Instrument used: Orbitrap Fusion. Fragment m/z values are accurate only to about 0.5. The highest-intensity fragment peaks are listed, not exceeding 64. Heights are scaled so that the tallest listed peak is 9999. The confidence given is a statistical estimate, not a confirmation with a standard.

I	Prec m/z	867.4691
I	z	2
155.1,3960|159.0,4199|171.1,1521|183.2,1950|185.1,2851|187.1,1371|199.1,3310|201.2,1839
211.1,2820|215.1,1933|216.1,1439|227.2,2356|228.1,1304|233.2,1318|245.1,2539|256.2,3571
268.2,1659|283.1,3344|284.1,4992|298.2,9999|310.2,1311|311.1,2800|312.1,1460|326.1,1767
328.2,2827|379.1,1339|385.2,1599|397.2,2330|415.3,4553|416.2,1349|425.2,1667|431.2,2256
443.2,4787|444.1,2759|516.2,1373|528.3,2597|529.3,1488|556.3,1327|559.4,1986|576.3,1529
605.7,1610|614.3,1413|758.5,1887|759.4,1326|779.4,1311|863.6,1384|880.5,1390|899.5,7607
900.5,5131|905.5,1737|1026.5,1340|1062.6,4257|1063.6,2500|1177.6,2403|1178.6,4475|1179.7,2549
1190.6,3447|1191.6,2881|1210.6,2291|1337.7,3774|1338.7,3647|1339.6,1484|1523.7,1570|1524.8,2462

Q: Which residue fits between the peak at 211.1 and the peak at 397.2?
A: Taking the difference yields 186.1, in agreement with tryptophan (W), residue mass 186.1.

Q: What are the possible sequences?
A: IPWFQYPIIYDIR[+10.0083]
Conf.: 0.99
Runners-up: -

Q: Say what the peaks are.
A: 298.2 = y2+ | 899.5 = y7+ | 900.5 = y7+ 13C | 1062.6 = y8+ | 159.0 = immonium W | 1337.7 = y10+ | 1338.7 = y10+ 13C | 1190.6 = y9+ | 1191.6 = y9+ 13C | 185.1 = y1+ | 211.1 = b2+ | 1063.6 = y8+ 13C | 397.2 = b3+ | 183.2 = a2+ | 1523.7 = y11+ | 576.3 = y4+ | 379.1 = b3-H2O+

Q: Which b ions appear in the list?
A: b2 and b3.

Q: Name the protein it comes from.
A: Prohibitin-2 (PHB2, Q99623), residues 72 to 84.

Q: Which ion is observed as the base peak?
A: Identity of m/z 298.2: y2+ - the last 2 residues (IR), charge 1+.

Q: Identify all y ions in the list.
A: y1, y2, y4, y7, y8, y9, y10 and y11.